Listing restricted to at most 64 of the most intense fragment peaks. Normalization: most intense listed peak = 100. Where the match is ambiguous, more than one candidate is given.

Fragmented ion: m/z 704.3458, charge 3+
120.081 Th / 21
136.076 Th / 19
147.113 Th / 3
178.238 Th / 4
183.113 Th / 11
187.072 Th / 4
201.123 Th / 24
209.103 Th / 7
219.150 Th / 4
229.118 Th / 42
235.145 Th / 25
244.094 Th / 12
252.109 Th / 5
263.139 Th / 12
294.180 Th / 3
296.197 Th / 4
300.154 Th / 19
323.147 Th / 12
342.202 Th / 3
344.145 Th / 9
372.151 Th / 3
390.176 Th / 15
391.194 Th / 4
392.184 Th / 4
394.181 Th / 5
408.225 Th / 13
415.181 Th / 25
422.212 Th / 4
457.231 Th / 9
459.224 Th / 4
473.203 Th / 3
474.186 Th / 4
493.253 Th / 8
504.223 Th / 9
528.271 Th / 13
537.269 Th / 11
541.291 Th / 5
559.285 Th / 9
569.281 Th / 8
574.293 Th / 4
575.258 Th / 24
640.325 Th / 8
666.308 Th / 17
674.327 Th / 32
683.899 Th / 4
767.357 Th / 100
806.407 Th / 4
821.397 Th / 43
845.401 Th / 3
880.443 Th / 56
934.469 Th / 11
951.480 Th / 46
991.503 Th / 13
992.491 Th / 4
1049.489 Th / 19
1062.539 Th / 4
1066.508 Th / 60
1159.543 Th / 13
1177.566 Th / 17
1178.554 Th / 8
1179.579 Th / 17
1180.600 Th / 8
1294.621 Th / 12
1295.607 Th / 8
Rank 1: YVAGSVTGAGADAGLFVANHAY
Confidence in the match: 0.99
PTMs: none; Monoisotopic mass: 2110.0120 Da; Bond coverage: 12 of 21; Organism: Trichoplusia ni; Neutral mass: 2110.016 Da; Order not fixed by the main ion series: Y1-V2, A3-G4, S5-A9, G10-A11, H20-Y22
Peak assignments: y7 = 821.397; y6 = 674.327; a2 = 235.145; y5 = 575.258; immonium F = 120.081; b12 = 1049.489; immonium Y = 136.076; b14 = 1177.566; y3 = 390.176; y9 = 991.503; b14-H2O = 1159.543; int. GAD = 244.094; b2 = 263.139; int. ANH = 323.147; b11 = 934.469; y4 = 504.223; b6-H2O = 559.285; int. ANHA = 394.181; b9 = 806.407; y10 = 1062.539; y8-NH3²⁺ = 459.224; b4 = 391.194

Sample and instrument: The study covers Spodoptera frugiperda and Trichoplusia ni. Experimental condition: strain: High Five; material: cells; extract: tryptic peptides, high pH reversed-phase prefractionated; method: MaxQuant Andromeda peak list, HCD FTMS. enzyme=trypsin. Fragments with a clear isotope pattern were recalculated as singly charged ions.